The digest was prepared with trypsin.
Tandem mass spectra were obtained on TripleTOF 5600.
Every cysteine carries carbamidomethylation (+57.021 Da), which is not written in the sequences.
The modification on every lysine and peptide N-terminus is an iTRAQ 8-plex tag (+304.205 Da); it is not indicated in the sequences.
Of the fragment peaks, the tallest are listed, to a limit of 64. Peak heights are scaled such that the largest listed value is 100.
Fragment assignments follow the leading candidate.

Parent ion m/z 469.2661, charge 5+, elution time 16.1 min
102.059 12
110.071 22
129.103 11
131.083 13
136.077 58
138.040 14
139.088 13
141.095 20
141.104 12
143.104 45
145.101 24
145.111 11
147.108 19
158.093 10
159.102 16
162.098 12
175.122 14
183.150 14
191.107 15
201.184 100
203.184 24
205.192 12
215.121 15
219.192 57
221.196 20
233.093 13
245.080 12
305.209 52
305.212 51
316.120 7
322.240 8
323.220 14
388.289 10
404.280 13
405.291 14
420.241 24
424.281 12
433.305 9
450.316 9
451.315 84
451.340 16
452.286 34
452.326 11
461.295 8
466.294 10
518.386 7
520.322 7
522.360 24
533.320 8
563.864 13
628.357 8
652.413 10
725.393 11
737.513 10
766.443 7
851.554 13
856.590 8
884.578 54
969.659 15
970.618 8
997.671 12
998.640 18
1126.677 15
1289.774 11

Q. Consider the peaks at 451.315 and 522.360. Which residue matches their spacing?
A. The step is 71.045; alanine (A) has residue mass 71.037 and matches it.

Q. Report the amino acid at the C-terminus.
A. Lysine (K)

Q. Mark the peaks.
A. y1 at 451.315, y2 at 522.360, y4 at 766.443, b1 at 452.286, b2 at 884.578, b3 at 997.671, b4^2 at 563.864, b5 at 1289.774, a1 at 424.281, a2 at 856.590, a3 at 969.659, Y immonium at 136.077, whole tag at 305.212

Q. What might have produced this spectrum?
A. FKLEYSAEDEAK, probability 99%